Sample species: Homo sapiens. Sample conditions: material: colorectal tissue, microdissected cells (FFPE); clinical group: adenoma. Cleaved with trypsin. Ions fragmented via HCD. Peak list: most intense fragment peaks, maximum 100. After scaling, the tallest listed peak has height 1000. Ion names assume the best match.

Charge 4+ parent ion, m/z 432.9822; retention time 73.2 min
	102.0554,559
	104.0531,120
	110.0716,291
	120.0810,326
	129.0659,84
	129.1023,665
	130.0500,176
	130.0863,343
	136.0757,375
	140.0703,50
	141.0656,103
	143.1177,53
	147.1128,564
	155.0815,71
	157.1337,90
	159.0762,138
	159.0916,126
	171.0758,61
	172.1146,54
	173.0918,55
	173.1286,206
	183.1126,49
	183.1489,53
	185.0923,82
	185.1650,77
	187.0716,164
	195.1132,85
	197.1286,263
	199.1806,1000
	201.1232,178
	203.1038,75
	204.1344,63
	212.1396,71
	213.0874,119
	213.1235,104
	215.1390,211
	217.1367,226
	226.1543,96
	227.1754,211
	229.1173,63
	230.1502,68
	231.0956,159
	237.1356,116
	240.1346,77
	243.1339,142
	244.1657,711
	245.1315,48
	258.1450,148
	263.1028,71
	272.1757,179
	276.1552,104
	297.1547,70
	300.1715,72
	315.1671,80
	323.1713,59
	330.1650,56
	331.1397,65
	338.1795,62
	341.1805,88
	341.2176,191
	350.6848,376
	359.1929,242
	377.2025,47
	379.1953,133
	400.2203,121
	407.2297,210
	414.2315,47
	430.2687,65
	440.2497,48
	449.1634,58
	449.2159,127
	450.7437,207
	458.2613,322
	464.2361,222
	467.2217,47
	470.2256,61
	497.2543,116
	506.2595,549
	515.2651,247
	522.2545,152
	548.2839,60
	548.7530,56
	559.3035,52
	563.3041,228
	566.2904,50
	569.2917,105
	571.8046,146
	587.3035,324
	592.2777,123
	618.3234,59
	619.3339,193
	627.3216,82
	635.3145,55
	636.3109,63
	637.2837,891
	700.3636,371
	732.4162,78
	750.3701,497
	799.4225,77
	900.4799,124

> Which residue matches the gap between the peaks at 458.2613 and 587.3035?
Observed difference: 129.0422. Matching residue: glutamate (E). Residue mass: 129.0426.

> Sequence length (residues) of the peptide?
It contains 15 residues.

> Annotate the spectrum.
m/z 129.10: y1-H2O+
m/z 147.11: y1+
m/z 102.06: immonium E
m/z 506.26: y9-H2O++
m/z 350.68: y6++
m/z 700.36: y6+
m/z 130.09: y1-NH3+
m/z 587.30: b5+
m/z 458.26: b4+
m/z 110.07: immonium H
m/z 515.27: y9++
m/z 359.19: b3+
m/z 563.30: y5+
m/z 464.24: y4+
m/z 450.74: y8++
m/z 258.15: y2-H2O+
m/z 571.80: y10++
m/z 900.48: y8+
m/z 400.22: y7++
m/z 569.29: b5-H2O+
m/z 213.12: b2-NH3+
m/z 276.16: y2+
m/z 341.18: b3-H2O+
m/z 627.32: y11-H2O++
m/z 212.14: b2-H2O+
m/z 230.15: b2+
m/z 430.27: a4+
m/z 330.17: int(TEV)
m/z 440.25: b4-H2O+
m/z 377.20: y3+
m/z 467.22: int(ETVH)

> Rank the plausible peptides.
KTEVEIETVHVSTEK
Assignment confidence: confident

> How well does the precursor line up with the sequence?
The m/z calculates to 432.9808, so the error is +3.2 ppm.

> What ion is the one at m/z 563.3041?
The peak at m/z 563.3041 is assigned to y5+, which represents the last 5 residues (VSTEK), charge 1+.

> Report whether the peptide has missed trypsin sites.
1 left uncut: after K1.

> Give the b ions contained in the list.
b2, b3, b4 and b5.